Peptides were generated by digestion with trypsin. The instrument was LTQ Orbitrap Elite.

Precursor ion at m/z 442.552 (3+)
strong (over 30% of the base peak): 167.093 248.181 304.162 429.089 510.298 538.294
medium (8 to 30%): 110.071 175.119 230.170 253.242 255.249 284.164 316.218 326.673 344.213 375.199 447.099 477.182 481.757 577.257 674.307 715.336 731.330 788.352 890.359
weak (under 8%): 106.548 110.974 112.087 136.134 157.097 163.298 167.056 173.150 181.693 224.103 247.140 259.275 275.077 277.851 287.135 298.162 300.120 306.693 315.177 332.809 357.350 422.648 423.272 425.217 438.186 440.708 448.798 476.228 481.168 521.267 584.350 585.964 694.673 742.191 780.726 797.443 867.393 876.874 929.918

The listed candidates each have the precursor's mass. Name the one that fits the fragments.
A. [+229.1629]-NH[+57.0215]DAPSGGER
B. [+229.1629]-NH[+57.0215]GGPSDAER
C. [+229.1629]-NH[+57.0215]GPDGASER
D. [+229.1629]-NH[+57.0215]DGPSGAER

Choice B, [+229.1629]-NH[+57.0215]GGPSDAER. The b and y ion matches total 5 for A, 12 for B, 7 for C and 7 for D.

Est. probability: 90%
Interpreted peaks: H immonium (110.071), R-NH3 immonium (112.087), y1 (175.119), intact tag (230.170), y2-NH3 (287.135), b3^2+ (298.162), internal-PSD (300.120), y2 (304.162), a1 (316.218), b4^2+ (326.673), b1 (344.213), y3 (375.199), b7^2+ (476.228), a2 (510.298), b2-NH3 (521.267), b2 (538.294), y5 (577.257), y6 (674.307), y7 (731.330), y8 (788.352)